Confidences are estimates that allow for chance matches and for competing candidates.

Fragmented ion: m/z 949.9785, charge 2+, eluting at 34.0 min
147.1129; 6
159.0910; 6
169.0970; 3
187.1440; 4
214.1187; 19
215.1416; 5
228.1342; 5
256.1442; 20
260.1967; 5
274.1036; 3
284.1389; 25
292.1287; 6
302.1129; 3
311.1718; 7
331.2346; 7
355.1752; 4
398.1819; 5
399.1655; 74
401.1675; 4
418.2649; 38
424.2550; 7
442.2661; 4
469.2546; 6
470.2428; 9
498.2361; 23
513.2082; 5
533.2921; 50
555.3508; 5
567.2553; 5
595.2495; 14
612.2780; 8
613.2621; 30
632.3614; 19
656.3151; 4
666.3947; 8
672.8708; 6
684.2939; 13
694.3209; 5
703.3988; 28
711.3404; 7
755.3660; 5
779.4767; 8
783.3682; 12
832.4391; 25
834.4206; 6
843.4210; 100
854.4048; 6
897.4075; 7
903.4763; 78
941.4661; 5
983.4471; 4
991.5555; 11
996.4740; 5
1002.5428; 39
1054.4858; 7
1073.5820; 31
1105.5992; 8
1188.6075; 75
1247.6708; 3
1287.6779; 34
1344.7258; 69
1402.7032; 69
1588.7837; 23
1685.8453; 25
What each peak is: 147.1129: y1, 260.1967: y2, 331.2346: y3, 418.2649: y4, 533.2921: y5, 632.3614: y6, 703.3988: y7, 832.4391: y8, 903.4763: y9, 1002.5428: y10, 1073.5820: y11, 1188.6075: y12, 1287.6779: y13, 1402.7032: y14, 1588.7837: y15, 1685.8453: y16, 843.4210: y16++, 214.1187: b2, 311.1718: b3, 612.2780: b5, 711.3404: b6, 897.4075: b8, 996.4740: b9, 834.4206: y16-H2O++, 595.2495: b5-NH3, 694.3209: b6-NH3, 941.4661: p-NH3++, 256.1442: internal PW-CO, 274.1036: internal N(deam)SA, 284.1389: internal PW, 302.1129: internal WD, 398.1819: internal NPW, 399.1655: internal PWD, 401.1675: internal DVDA, 498.2361: internal PWDV, 513.2082: internal NPWD, 613.2621: internal PWDVD, 684.2939: internal PWDVDA, 159.0910: W immonium
Candidates, best first:
- VNPWDVDAVAEAVN(deam)SALK [very high]
Modified residues: deamidation on N14
Share of listed intensity explained: 82%
Bond coverage: 16 of 17
Precursor neutral mass: 1897.942 Da

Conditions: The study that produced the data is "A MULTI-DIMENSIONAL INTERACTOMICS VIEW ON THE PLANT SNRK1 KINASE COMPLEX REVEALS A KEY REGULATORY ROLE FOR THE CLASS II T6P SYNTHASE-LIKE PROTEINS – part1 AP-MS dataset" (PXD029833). Organism: Arabidopsis thaliana. Protein digestion was performed with trypsin.